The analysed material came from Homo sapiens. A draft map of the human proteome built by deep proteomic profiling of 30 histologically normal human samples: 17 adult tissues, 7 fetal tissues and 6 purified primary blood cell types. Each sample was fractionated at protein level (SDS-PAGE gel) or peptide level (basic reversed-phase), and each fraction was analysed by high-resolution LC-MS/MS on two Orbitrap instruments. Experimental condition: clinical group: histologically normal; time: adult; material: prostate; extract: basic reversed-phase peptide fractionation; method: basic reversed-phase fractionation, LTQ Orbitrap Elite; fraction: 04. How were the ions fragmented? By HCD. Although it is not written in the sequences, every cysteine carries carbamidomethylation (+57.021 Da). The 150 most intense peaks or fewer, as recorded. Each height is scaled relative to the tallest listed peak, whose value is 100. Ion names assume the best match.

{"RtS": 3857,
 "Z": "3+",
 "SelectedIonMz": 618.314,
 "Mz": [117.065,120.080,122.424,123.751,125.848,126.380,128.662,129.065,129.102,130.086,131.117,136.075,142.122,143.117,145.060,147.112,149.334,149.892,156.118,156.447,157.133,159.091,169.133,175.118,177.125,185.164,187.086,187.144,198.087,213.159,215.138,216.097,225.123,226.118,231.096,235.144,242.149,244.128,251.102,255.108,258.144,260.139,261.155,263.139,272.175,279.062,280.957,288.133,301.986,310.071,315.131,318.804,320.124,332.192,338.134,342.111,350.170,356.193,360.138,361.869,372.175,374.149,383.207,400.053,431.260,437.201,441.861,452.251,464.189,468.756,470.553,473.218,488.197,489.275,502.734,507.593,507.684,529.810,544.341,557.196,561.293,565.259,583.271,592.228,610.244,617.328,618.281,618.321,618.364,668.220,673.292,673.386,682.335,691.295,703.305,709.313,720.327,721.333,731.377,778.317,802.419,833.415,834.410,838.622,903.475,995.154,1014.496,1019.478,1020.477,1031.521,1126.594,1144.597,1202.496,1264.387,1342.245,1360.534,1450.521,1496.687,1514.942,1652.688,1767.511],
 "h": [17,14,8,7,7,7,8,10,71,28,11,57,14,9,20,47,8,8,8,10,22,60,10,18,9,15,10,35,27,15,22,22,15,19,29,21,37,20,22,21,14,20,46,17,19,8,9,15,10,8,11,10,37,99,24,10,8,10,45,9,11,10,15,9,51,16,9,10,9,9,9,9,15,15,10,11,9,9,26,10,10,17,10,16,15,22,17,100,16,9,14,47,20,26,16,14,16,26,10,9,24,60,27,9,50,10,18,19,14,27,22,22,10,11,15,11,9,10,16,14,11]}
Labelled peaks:
y3 332.19
y1-H2O 129.10
imm. Y 136.08
y4 431.26
y8 903.48
y6 673.39
y1 147.11
y2 261.16
internal-TEE 360.14
internal-SSY-H2O 320.12
y1-NH3 130.09
y5 544.34
internal-SSY 338.13
b3-H2O 255.11
y2-NH3 244.13
b2 145.06
a2 117.07
internal-SSYV 437.20
internal-QTEE 488.20
b6 610.24
b7 709.31
internal-EEL 372.18
internal-SYV 350.17
Ranked matches:
1) GSQSSYVLQTEELVANK, 99%
Formula: C79H129N21O30
Theoretical neutral mass: 1851.9214 Da
Share of listed intensity explained: 33%
Protein match: Semenogelin-1 (SEMG1, P04279)
Position in protein: 189-205